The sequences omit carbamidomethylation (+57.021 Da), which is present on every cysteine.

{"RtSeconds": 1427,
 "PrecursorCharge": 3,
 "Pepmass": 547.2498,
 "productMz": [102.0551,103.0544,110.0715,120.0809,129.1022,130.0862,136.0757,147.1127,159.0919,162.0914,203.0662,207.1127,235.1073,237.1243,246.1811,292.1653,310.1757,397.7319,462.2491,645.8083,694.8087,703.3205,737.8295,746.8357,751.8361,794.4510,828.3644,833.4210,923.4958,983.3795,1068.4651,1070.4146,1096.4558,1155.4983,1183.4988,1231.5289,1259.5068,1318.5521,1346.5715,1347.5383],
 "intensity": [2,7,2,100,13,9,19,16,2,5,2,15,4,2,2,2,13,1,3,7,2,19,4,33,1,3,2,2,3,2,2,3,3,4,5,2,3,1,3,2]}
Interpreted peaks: immonium F (120.0809), y13++ (746.8357), immonium Y (136.0757), y12++ (703.3205), a2+ (207.1127), y11++ (645.8083), b2+ (235.1073), y13-H2O++ (737.8295), immonium H (110.0715), internal SD (203.0662), immonium E (102.0551), y12-NH3++ (694.8087)
Peptide candidates: {"FSDHTEEGRASIYQ": "low"}
Observed mass: 1638.728 Da

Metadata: Sample species: Homo sapiens. Sample details: method: Q Exactive, LC-MS/MS. For these spectra the fragmentation method was HCD.